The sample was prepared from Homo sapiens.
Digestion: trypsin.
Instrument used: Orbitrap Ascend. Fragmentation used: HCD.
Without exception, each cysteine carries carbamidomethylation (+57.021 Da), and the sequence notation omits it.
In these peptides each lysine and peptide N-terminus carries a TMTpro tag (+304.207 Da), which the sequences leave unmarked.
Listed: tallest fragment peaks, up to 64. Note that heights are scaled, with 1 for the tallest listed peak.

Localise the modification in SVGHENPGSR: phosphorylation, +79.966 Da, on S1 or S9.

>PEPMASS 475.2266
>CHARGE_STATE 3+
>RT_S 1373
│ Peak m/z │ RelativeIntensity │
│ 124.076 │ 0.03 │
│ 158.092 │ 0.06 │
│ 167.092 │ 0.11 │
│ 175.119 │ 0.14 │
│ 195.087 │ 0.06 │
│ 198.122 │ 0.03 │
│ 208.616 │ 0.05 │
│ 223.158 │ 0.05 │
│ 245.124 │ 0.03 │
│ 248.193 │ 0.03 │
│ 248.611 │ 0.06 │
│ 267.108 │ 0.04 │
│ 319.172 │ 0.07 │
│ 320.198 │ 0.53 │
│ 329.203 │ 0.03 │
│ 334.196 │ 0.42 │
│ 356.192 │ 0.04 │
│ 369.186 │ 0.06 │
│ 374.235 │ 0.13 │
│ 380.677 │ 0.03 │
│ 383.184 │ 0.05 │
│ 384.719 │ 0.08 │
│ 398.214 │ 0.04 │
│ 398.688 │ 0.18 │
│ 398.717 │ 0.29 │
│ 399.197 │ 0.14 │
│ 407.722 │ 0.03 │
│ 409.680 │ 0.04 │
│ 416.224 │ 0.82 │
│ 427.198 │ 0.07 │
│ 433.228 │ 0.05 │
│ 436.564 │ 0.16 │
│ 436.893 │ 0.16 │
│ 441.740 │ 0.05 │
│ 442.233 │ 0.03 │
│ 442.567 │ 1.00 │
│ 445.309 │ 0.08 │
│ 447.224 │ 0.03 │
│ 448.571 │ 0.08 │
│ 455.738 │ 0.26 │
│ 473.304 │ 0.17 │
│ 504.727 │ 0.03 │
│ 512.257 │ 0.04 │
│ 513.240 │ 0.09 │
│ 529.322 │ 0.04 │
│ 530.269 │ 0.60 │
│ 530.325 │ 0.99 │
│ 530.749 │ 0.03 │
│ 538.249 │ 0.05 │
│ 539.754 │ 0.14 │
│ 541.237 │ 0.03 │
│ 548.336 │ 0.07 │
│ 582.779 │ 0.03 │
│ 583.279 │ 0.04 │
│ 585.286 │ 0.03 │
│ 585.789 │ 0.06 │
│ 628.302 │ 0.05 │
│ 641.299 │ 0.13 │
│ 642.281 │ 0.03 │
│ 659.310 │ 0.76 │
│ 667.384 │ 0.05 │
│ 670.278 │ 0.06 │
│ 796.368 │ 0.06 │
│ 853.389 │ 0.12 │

The ion evidence from y4 at 416.224, y5 at 530.269 and y6 at 659.310 matches a modified S1 and not a modification on S9. Modification site S1, peptide S[Phospho]VGHENPGSR.

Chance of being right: 99%
Peak annotations:
* 158.092 = y1-NH3
* 167.092 = internal-GH-CO
* 175.119 = y1
* 195.087 = internal-GH
* 208.616 = y4(2+)
* 245.124 = y2-NH3
* 267.108 = internal-HE
* 319.172 = y3
* 334.196 = b4-H3PO4(2+)
* 383.184 = b4(2+)
* 398.214 = y4-H2O
* 398.688 = y7(2+)
* 398.717 = b5-H3PO4(2+)
* 399.197 = y4-NH3
* 416.224 = y4
* 427.198 = y8(2+)
* 442.567 = prec-H3PO4(3+)
* 455.738 = b6-H3PO4(2+)
* 473.304 = b2-H3PO4
* 504.727 = b6(2+)
* 512.257 = y5-H2O
* 513.240 = y5-NH3
* 530.269 = y5
* 530.325 = b3-H3PO4
* 628.302 = b3
* 641.299 = y6-H2O
* 642.281 = y6-NH3
* 659.310 = y6
* 667.384 = b4-H3PO4
* 796.368 = y7
* 853.389 = y8